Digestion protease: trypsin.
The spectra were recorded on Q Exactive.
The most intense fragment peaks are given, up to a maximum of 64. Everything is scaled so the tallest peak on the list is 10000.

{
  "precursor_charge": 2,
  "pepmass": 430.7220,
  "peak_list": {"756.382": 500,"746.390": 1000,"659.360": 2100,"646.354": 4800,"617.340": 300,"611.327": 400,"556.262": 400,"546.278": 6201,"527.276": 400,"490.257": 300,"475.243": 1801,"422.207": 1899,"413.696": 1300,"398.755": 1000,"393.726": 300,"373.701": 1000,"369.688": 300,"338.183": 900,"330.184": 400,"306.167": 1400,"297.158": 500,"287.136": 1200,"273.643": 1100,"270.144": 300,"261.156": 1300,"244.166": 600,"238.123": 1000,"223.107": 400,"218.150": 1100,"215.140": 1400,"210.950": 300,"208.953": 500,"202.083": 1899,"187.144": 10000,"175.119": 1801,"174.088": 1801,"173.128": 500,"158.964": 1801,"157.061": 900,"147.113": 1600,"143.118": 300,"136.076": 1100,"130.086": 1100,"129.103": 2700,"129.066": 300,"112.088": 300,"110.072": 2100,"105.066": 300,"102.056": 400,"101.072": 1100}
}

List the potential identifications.
NSIAHYR [0.99]

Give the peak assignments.
110.072 is imm H; 112.088 is imm R-NH3; 136.076 is imm Y; 174.088 is a(2); 175.119 is y(1); 202.083 is b(2); 273.643 is y(4) 2+; 297.158 is b(3)-H2O; 330.184 is y(5) 2+; 338.183 is y(2); 373.701 is y(6) 2+; 422.207 is precursor-NH3 2+; 475.243 is y(3); 546.278 is y(4); 659.360 is y(5); 746.390 is y(6)